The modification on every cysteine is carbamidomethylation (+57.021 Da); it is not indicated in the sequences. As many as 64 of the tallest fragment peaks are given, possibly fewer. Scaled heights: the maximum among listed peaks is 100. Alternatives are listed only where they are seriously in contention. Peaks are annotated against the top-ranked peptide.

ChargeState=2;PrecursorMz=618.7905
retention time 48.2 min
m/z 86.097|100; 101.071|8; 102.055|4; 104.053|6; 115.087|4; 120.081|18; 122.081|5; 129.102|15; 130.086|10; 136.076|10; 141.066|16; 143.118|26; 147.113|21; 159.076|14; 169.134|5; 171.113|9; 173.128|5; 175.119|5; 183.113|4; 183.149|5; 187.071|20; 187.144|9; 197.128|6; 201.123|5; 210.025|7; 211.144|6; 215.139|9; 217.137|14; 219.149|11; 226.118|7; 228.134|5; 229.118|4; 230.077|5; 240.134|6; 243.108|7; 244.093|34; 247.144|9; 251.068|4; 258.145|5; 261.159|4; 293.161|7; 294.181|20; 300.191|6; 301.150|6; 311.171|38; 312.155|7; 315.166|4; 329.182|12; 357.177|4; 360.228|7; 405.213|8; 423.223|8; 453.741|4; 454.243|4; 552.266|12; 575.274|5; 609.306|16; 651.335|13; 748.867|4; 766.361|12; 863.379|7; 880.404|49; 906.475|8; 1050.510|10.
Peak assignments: y1 (147.11), y2 (294.18), y3 (423.22), y4 (552.27), y5 (651.34), y6 (766.36), y7 (880.40), y9 (1050.51), b2 (187.07), b3 (244.09), b4 (357.18), y1-18 (129.10), y1-17 (130.09), y3-18 (405.21), y7-17 (863.38), a2 (159.08), a4 (329.18), internal GI-28 (143.12), internal GI (171.11), internal VE-28 (201.12), internal IN (228.13), internal VE (229.12), internal ND (230.08), imm(L/I) (86.10), imm(E) (102.06), imm(F) (120.08)
ID: ADGINDVEEFK (confident, 99%)
PTMs: none
Elemental formula: C53H81N13O21
Calculated monoisotopic mass: 1235.5670 Da
Precursor mass error: -0.4 ppm
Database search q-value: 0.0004
From protein: Myosin heavy chain (PLOB_00043464, A0ABN8PK59)
Taxon: Porites lobata

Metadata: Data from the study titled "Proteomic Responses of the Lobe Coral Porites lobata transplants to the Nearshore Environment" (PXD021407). Organism: Porites lobata. Recorded for this sample: material: coral fragment; extract: host S9 post-mitochondrial protein fraction, tryptic digest. Proteins were proteolysed with trypsin. Peptides were fragmented with HCD and the spectra were recorded on Q Exactive.